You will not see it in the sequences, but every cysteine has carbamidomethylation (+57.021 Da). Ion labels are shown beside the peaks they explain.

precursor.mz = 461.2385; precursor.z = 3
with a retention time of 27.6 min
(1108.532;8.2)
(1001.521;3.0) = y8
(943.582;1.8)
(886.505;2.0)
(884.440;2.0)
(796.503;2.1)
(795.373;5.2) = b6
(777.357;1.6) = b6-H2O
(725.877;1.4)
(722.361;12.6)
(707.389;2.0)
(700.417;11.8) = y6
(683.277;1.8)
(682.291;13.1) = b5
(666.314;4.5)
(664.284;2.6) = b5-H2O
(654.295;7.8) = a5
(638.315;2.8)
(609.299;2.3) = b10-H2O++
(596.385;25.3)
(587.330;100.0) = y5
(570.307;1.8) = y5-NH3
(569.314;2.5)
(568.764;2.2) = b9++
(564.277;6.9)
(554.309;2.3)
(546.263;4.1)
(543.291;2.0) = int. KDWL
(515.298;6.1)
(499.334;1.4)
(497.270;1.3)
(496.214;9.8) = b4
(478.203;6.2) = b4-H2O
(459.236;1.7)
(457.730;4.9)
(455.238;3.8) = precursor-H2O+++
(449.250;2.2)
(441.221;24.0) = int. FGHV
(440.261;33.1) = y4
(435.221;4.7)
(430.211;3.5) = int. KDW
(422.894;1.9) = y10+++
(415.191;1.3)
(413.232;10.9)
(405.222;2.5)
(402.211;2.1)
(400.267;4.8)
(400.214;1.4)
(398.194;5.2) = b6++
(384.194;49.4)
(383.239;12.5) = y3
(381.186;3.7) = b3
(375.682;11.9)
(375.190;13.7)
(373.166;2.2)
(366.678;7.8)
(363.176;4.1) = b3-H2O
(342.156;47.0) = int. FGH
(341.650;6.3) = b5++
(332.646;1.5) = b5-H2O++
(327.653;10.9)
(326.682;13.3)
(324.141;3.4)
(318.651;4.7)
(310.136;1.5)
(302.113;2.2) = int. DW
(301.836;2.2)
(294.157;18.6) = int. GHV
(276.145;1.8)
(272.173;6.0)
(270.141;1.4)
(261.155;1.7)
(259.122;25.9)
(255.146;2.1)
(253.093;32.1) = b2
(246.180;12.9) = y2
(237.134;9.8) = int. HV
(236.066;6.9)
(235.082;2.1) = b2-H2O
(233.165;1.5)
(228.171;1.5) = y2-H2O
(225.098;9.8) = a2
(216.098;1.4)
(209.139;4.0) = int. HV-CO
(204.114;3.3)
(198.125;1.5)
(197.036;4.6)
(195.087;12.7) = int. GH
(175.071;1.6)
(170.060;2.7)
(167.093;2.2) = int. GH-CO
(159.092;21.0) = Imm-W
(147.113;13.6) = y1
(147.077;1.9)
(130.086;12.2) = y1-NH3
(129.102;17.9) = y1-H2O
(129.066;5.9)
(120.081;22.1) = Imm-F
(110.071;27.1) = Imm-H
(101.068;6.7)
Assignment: DHKDWLFGHVK
ID confidence: secure, 99%
Other candidates: none close
PTMs: none; Monoisotopic mass: 1380.6939 Da; Bonds covered: 10 of 10; Protein's organism: Sordaria macrospora; Precursor neutral mass: 1380.694 Da
Probably co-isolated: GASSANTGDHFSIPVKPR, charge 4, m/z 460.99; its peaks: b2 129.066, b3 216.098, y2 272.173, y3 400.267, y4 499.334, y5 596.385, y7 796.503

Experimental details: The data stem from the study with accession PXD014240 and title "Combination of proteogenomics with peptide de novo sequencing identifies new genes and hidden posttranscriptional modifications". Sample source (organism): Sordaria macrospora. The sample: strain: R19027 (wild type); genotype: wild type; genome: PRJNA391581; material: mycelium; time: 7 days; medium: BMM liquid medium; method: trypsin digestion, pH 8. Digestion was done with trypsin.